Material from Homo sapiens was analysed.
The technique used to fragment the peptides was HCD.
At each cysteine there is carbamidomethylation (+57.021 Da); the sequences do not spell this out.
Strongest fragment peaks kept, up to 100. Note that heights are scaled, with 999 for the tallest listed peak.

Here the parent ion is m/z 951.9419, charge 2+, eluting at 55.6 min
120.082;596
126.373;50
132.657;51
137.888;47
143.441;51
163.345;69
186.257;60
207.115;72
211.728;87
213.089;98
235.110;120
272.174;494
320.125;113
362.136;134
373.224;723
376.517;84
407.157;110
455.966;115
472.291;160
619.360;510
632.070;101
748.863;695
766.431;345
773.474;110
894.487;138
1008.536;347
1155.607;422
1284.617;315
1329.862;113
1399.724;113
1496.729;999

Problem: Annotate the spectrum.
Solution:
y2 +PR 272.17
y3 +T 373.22
y4 +V 472.29
y5 +F 619.36
y6 +F 766.43
y7 +Q 894.49
y8 +N 1008.54
y9 +F 1155.61
y12 +PDE 1496.73
y12++ 748.86
b3 +GDF 320.13
b4 +S 407.16
int FS-CO 207.12
int PD 213.09
int FS 235.11
F immonium 120.08

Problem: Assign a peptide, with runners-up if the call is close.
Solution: GDFSPDEFNQFFVTPR
Conf.: near certain, 99%
Not ruled out: none close

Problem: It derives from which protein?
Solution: Ubiquitin carboxyl-terminal hydrolase 10 (USP10, Q14694), residues 11 to 26.

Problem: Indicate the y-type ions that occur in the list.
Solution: y2, y3, y4, y5, y6, y7, y8, y9 and y12.

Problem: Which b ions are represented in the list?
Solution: b3 and b4.

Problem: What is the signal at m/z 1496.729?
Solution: Identity of m/z 1496.729: y12 - the last 12 residues (PDEFNQFFVTPR), charge 1+.